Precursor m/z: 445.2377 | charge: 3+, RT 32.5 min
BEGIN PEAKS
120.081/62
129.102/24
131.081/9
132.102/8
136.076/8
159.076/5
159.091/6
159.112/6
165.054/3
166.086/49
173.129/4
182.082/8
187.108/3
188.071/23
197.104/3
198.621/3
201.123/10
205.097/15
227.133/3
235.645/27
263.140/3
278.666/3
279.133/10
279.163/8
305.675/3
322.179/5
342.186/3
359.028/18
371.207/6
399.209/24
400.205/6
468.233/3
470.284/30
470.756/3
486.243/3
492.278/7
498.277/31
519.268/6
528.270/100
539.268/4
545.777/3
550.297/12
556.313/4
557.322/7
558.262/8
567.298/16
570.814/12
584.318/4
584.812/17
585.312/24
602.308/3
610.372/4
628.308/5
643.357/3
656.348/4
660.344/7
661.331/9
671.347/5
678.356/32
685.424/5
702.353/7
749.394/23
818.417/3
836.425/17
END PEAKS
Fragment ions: 166.086 (y1 +F), 550.297 (y4 +RDL), 678.356 (y5 +Q), 749.394 (y6 +A), 836.425 (y7 +S), 342.186 (b4), 399.209 (b5 +G), 498.277 (b6 +V), 585.312 (b7 +S), 656.348 (b8 +A), 470.756 (b10^2 +QR), 528.270 (b11^2 +D), 584.812 (b12^2 +L), 660.344 (y5-H2O), 661.331 (y5-NH3), 818.417 (y7-H2O), 197.104 (b2-NH3), 567.298 (b7-H2O), 519.268 (b11-H2O^2), 470.284 (a6), 131.081 (internal SA-CO), 159.076 (internal SA), 159.112 (internal VS-CO), 187.108 (internal VS), 120.081 (imm F)
Best hit: GRAGGVSAQRDLF, probability 99%
Modifications: none | Molecular formula: C56H92N20O18 | Precursor mass error: +1.1 ppm | Protein match: Protein PRRC2B (PRRC2B, Q5JSZ5) | Location: 785-797 | Protein's organism: Homo sapiens | Stretches of unproven order: G1-G4

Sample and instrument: In terms of species, the sample is from Homo sapiens. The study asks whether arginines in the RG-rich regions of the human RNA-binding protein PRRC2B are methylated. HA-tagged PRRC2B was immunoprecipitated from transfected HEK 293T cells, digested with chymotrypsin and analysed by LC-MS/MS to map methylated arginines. Sample conditions: strain: HEK 293T; extract: chymotrypsin digest. Protein cleavage by chymotrypsin. Instrument used: Q Exactive. Fragmentation used: HCD.